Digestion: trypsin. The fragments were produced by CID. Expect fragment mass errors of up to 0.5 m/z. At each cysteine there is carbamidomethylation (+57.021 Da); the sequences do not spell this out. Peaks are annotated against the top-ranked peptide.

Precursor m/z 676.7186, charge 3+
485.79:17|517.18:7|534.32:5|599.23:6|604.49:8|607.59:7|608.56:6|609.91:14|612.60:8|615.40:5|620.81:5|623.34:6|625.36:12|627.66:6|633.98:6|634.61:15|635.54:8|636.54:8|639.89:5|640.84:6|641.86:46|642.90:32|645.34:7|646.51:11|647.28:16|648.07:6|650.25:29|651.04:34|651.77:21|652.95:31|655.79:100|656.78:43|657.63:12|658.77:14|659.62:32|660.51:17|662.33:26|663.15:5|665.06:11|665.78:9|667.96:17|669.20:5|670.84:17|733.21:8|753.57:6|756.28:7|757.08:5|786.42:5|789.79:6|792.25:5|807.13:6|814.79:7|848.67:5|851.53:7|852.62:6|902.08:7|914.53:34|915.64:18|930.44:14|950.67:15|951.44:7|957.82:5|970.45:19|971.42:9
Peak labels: 786.42 y8; 970.45 y10 +PS; 485.79 y10++; 902.08 y17++; 950.67 y18++ +P; 930.44 b8; 650.25 b12++; 670.84 p-H2O+++; 971.42 y10 isotope
Proposed peptide: KPVDTYLLKPSGPDGLLSK
Confidence in the match: 98%
Modifications: none
Theoretical neutral mass: 2027.1303 Da
Share of listed intensity explained: 15%
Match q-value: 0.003
Order not fixed by the main ion series: V3-L8, P10-S11, P13-K19